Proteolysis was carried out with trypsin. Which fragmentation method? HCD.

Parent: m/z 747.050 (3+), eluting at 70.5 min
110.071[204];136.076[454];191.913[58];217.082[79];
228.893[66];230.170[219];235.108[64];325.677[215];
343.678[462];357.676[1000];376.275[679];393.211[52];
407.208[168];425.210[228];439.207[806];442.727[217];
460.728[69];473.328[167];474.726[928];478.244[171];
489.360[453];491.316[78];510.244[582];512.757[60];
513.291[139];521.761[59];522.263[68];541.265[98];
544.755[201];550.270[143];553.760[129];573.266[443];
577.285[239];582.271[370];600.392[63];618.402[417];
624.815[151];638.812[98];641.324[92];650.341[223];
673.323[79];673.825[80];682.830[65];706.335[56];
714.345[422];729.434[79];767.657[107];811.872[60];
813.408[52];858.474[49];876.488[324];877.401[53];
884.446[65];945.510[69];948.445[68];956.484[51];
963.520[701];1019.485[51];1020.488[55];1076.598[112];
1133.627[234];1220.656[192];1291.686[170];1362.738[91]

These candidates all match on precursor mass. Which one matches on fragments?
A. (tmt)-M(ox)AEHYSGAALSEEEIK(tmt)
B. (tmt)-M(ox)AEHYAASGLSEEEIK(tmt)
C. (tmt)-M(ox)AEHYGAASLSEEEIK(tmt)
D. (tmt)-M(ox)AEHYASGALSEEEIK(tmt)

Select B ((tmt)-M(ox)AEHYAASGLSEEEIK(tmt)). The number of matched b and y ions is 14 for A, 22 for B, 14 for C and 17 for D.

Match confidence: high, 99%
Ion assignments:
376.28	y1 +K(tmt)
489.36	y2 +I
618.40	y3 +E
876.49	y5 +EE
963.52	y6 +S
1076.60	y7 +L
1133.63	y8 +G
1220.66	y9 +S
1291.69	y10 +A
1362.74	y11 +A
577.29	b3 +(tmt)-M(ox)AE
714.35	b4 +H
357.68	b4 2+
877.40	b5 +Y
439.21	b5 2+
948.45	b6 +A
474.73	b6 2+
1019.49	b7 +A
510.24	b7 2+
553.76	b8 2+ +S
582.27	b9 2+ +G
638.81	b10 2+ +L
600.39	y3-H2O
729.43	y4-H2O
858.47	y5-H2O
945.51	y6-H2O
513.29	b3-CH4SO
650.34	b4-CH4SO
813.41	b5-CH4SO
884.45	b6-CH4SO
544.76	b8-H2O 2+
573.27	b9-H2O 2+
673.32	b11-H2O 2+
217.08	int SE
235.11	int YA
110.07	immonium H
136.08	immonium Y
230.17	cleaved tag
673.83	b11-H2O 2+ 13C
1020.49	b7 13C